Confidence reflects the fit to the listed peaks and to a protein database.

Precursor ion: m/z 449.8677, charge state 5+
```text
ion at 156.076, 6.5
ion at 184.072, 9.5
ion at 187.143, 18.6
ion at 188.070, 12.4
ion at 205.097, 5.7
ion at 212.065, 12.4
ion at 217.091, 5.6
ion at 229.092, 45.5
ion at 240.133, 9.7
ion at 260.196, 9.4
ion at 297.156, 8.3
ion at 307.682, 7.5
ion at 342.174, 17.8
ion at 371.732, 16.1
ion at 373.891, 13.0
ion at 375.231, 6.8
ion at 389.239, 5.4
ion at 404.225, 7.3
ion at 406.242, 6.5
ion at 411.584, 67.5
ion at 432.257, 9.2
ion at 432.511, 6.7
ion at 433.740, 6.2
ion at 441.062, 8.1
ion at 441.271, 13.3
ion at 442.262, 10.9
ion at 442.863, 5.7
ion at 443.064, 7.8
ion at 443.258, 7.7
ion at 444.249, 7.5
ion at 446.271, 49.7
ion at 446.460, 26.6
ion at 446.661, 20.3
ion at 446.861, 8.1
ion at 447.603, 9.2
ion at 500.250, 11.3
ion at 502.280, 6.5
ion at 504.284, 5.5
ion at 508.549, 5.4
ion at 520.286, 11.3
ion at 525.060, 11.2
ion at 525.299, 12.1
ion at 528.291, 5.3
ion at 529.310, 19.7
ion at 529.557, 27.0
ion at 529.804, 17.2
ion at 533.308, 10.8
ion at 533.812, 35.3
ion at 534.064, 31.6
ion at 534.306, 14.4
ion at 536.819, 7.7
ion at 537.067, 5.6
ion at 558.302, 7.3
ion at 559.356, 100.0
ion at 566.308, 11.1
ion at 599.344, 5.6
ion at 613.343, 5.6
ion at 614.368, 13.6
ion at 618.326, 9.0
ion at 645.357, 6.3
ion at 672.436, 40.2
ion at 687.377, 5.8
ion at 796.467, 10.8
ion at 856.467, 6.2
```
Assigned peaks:
mz,ion
187.143,a(2)+
260.196,y(2)+
307.682,b(5)++
371.732,b(6)++
389.239,y(3)+
444.249,y(7)-H2O++
446.271,p-H2O^5
446.460,p-NH3^5
446.661,p-NH3^5 13C
446.861,p-NH3^5 13C2
447.603,b(11)+++
520.286,y(4)+
533.308,b(13)+++
614.368,b(5)+
645.357,y(10)++
Best candidate: TLRKDKTLLRDEKKMEKL - 0.90
Modifications: none; Theoretical neutral mass: 2244.2988 Da; Cleavages seen: 8 of 17; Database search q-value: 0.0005; Protein match: Talin-1 (TLN1, Q9Y490); Residues the ladder does not order: T1-D5, T7-L8, L9-D11, E12-K13, K17-L18

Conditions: The material is from Homo sapiens. Conditions of this sample: material: blood serum; clinical group: healthy; extract: endogenous peptides (below 10 kDa ultrafiltrate, C18 desalted). The peptides were measured without protease digestion. Mass spectrometer used: Q Exactive HF.